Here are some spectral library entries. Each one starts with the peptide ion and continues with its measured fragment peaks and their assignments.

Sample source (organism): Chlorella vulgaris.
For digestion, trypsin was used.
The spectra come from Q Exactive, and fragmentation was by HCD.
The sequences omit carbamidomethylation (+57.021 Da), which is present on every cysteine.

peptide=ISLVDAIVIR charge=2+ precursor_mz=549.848
  Masse 101.072 Int. 16
  Masse 102.055 Int. 18
  Masse 103.054 Int. 9
  Masse 110.072 Int. 9
  Masse 112.051 Int. 14
  Masse 115.087 Int. 11
  Masse 120.081 Int. 100
  Masse 127.039 Int. 12
  Masse 127.087 Int. 6
  Masse 129.066 Int. 5
  Masse 129.102 Int. 42
  Masse 130.087 Int. 16
  Masse 136.076 Int. 29
  Masse 139.112 Int. 6
  Masse 143.118 Int. 35
  Masse 144.066 Int. 6
  Masse 147.112 Int. 23
  Masse 155.082 Int. 6
  Masse 157.097 Int. 9
  Masse 157.134 Int. 5
  Masse 159.077 Int. 11
  Masse 171.112 Int. 18
  Masse 173.128 Int. 33 a2
  Masse 175.119 Int. 39 y1
  Masse 183.113 Int. 14 b2-H2O
  Masse 184.073 Int. 82
  Masse 185.164 Int. 17
  Masse 186.124 Int. 6
  Masse 187.071 Int. 6
  Masse 193.097 Int. 6
  Masse 201.124 Int. 44 b2
  Masse 213.161 Int. 10
  Masse 217.082 Int. 16
  Masse 219.149 Int. 20
  Masse 234.145 Int. 6
  Masse 242.149 Int. 6
  Masse 244.165 Int. 10
  Masse 251.067 Int. 75
  Masse 276.167 Int. 15
  Masse 296.197 Int. 21 b3-H2O
  Masse 387.273 Int. 6 y3
  Masse 399.225 Int. 6 internal-LVDA
  Masse 440.262 Int. 23
  Masse 443.179 Int. 19
  Masse 458.727 Int. 12
  Masse 468.230 Int. 33
  Masse 484.323 Int. 16
  Masse 494.521 Int. 6
  Masse 495.867 Int. 6
  Masse 496.531 Int. 9
  Masse 496.871 Int. 9
  Masse 497.205 Int. 39
  Masse 500.355 Int. 10 y4
  Masse 571.390 Int. 22 y5
  Masse 607.345 Int. 15
  Masse 644.331 Int. 19
  Masse 673.423 Int. 9
  Masse 686.419 Int. 50 y6
  Masse 712.432 Int. 12 b7
  Masse 785.490 Int. 31 y7
  Masse 851.456 Int. 17
  Masse 898.572 Int. 18 y8
  Masse 935.440 Int. 16
  Masse 985.607 Int. 26 y9
Match confidence: 99%

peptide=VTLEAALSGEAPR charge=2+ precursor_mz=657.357
  Masse 101.071 Int. 3
  Masse 102.055 Int. 4 immonium E
  Masse 112.051 Int. 3
  Masse 115.087 Int. 3
  Masse 120.081 Int. 7
  Masse 128.107 Int. 3
  Masse 129.102 Int. 6
  Masse 130.086 Int. 2
  Masse 136.076 Int. 4
  Masse 141.102 Int. 2 internal-AP-CO
  Masse 143.118 Int. 2
  Masse 147.113 Int. 4
  Masse 157.133 Int. 2
  Masse 158.092 Int. 3 y1-NH3
  Masse 167.082 Int. 2
  Masse 169.097 Int. 3 internal-AP
  Masse 173.056 Int. 3
  Masse 173.128 Int. 8 a2
  Masse 175.119 Int. 16 y1
  Masse 183.113 Int. 7 b2-H2O
  Masse 185.092 Int. 2
  Masse 187.144 Int. 6 internal-TL-CO
  Masse 201.087 Int. 3 internal-EA
  Masse 201.123 Int. 10 b2
  Masse 210.087 Int. 2
  Masse 215.139 Int. 10 internal-TL
  Masse 221.129 Int. 2
  Masse 243.133 Int. 8 internal-LE
  Masse 251.067 Int. 4
  Masse 255.145 Int. 9 y2-NH3
  Masse 256.092 Int. 4
  Masse 272.123 Int. 2 internal-EAA
  Masse 272.172 Int. 100 y2
  Masse 281.150 Int. 3
  Masse 296.196 Int. 10 b3-H2O
  Masse 302.080 Int. 3
  Masse 314.172 Int. 5 internal-LEA
  Masse 320.091 Int. 8
  Masse 326.179 Int. 2 y3-NH3
  Masse 343.208 Int. 8 y3
  Masse 344.179 Int. 3 internal-TLE
  Masse 350.171 Int. 6
  Masse 403.127 Int. 2
  Masse 415.214 Int. 3
  Masse 421.210 Int. 3
  Masse 468.244 Int. 2
  Masse 472.250 Int. 2 y4
  Masse 486.258 Int. 2
  Masse 496.198 Int. 5
  Masse 529.272 Int. 12 y5
  Masse 577.220 Int. 4
  Masse 615.312 Int. 3
  Masse 616.306 Int. 21 y6
  Masse 647.252 Int. 2
  Masse 729.389 Int. 16 y7
  Masse 744.357 Int. 6
  Masse 800.426 Int. 19 y8
  Masse 802.421 Int. 2
  Masse 856.417 Int. 2
  Masse 871.463 Int. 23 y9
  Masse 891.423 Int. 6
  Masse 992.469 Int. 5
  Masse 1000.504 Int. 15 y10
  Masse 1113.590 Int. 8 y11
Match confidence: 99%

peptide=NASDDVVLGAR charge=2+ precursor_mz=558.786
  Masse 101.071 Int. 4
  Masse 103.500 Int. 5
  Masse 103.611 Int. 2
  Masse 112.087 Int. 3 immonium R-NH3
  Masse 113.071 Int. 23
  Masse 115.050 Int. 7
  Masse 129.102 Int. 11
  Masse 130.086 Int. 4
  Masse 131.081 Int. 4 internal-AS-CO
  Masse 136.075 Int. 4
  Masse 141.066 Int. 33 internal-AS-H2O
  Masse 141.102 Int. 2
  Masse 143.118 Int. 4 internal-LG-CO
  Masse 147.113 Int. 5
  Masse 158.092 Int. 100 a2
  Masse 158.102 Int. 2
  Masse 159.077 Int. 6 internal-AS
  Masse 169.060 Int. 11 b2-NH3
  Masse 171.113 Int. 4 internal-LG
  Masse 173.129 Int. 16
  Masse 175.119 Int. 20 y1
  Masse 184.072 Int. 2
  Masse 186.087 Int. 51 b2
  Masse 186.124 Int. 3
  Masse 187.108 Int. 4 internal-DV-CO
  Masse 201.123 Int. 7
  Masse 203.066 Int. 4 internal-SD
  Masse 204.134 Int. 4
  Masse 214.082 Int. 4
  Masse 215.101 Int. 2 internal-DV
  Masse 238.082 Int. 5
  Masse 239.066 Int. 4
  Masse 246.156 Int. 4 y2
  Masse 255.109 Int. 4 b3-H2O
  Masse 256.091 Int. 8 b3-NH3
  Masse 273.119 Int. 3 b3
  Masse 286.151 Int. 6 y3-NH3
  Masse 303.177 Int. 28 y3
  Masse 318.093 Int. 11 internal-SDD
  Masse 330.129 Int. 2 internal-DDV
  Masse 389.169 Int. 3
  Masse 399.236 Int. 7 y4-NH3
  Masse 416.261 Int. 36 y4
  Masse 417.163 Int. 7 internal-SDDV
  Masse 460.205 Int. 2
  Masse 468.134 Int. 3
  Masse 486.148 Int. 4 b5-NH3
  Masse 498.184 Int. 2
  Masse 498.303 Int. 2 y5-NH3
  Masse 503.173 Int. 3 b5
  Masse 515.329 Int. 51 y5
  Masse 603.320 Int. 3
  Masse 614.399 Int. 36 y6
  Masse 660.341 Int. 16
  Masse 704.832 Int. 3
  Masse 729.425 Int. 29 y7
  Masse 740.354 Int. 2
  Masse 830.442 Int. 5
  Masse 844.451 Int. 38 y8
  Masse 913.465 Int. 5 y9-H2O
  Masse 917.480 Int. 8
  Masse 931.483 Int. 98 y9
  Masse 1002.512 Int. 7 y10
  Masse 1012.503 Int. 21
Match confidence: 99%

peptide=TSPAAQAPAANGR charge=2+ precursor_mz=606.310
  Masse 101.071 Int. 3 immonium Q
  Masse 115.087 Int. 4 internal-AA-CO
  Masse 116.071 Int. 3
  Masse 129.102 Int. 4
  Masse 130.087 Int. 3
  Masse 141.102 Int. 28 internal-PA-CO
  Masse 143.082 Int. 5 internal-AA
  Masse 147.113 Int. 3
  Masse 158.092 Int. 6 y1-NH3
  Masse 159.077 Int. 4
  Masse 161.092 Int. 11 a2
  Masse 169.097 Int. 45 internal-PA
  Masse 175.119 Int. 4 y1
  Masse 186.087 Int. 4 internal-AN
  Masse 186.124 Int. 3
  Masse 189.087 Int. 7 b2
  Masse 200.103 Int. 8 internal-AQ
  Masse 226.119 Int. 2
  Masse 232.141 Int. 2 y2
  Masse 240.134 Int. 32 internal-PAA
  Masse 256.130 Int. 3 internal-SPA
  Masse 257.160 Int. 7
  Masse 261.087 Int. 2
  Masse 268.129 Int. 5 b3-H2O
  Masse 271.141 Int. 9 internal-AAQ
  Masse 293.158 Int. 4 y6²⁺
  Masse 297.156 Int. 2 internal-QAP
  Masse 311.171 Int. 3 internal-APAA
  Masse 323.170 Int. 3
  Masse 327.166 Int. 3 internal-SPAA
  Masse 339.166 Int. 3 b4-H2O
  Masse 340.199 Int. 3
  Masse 342.177 Int. 2 internal-AAQA
  Masse 346.183 Int. 3 y3
  Masse 351.166 Int. 6
  Masse 357.176 Int. 5 b4
  Masse 366.178 Int. 2
  Masse 368.193 Int. 18 internal-PAAQ
  Masse 410.205 Int. 5 b5-H2O
  Masse 411.235 Int. 3
  Masse 417.219 Int. 2 y4
  Masse 422.205 Int. 3
  Masse 428.218 Int. 5 b5
  Masse 439.231 Int. 15 internal-PAAQA
  Masse 488.260 Int. 5 y5
  Masse 504.258 Int. 2
  Masse 512.271 Int. 32 y11²⁺
  Masse 525.278 Int. 2
  Masse 568.285 Int. 6 y6-NH3
  Masse 585.311 Int. 100 y6
  Masse 627.311 Int. 2 b7
  Masse 639.324 Int. 3 y7-NH3
  Masse 647.300 Int. 3
  Masse 656.348 Int. 55 y7
  Masse 746.370 Int. 2
  Masse 766.398 Int. 2
  Masse 767.382 Int. 7 y8-NH3
  Masse 784.406 Int. 36 y8
  Masse 838.414 Int. 3 y9-NH3
  Masse 855.444 Int. 38 y9
  Masse 909.456 Int. 2 y10-NH3
  Masse 926.480 Int. 19 y10
  Masse 928.477 Int. 3
  Masse 1023.533 Int. 14 y11
Match confidence: 99%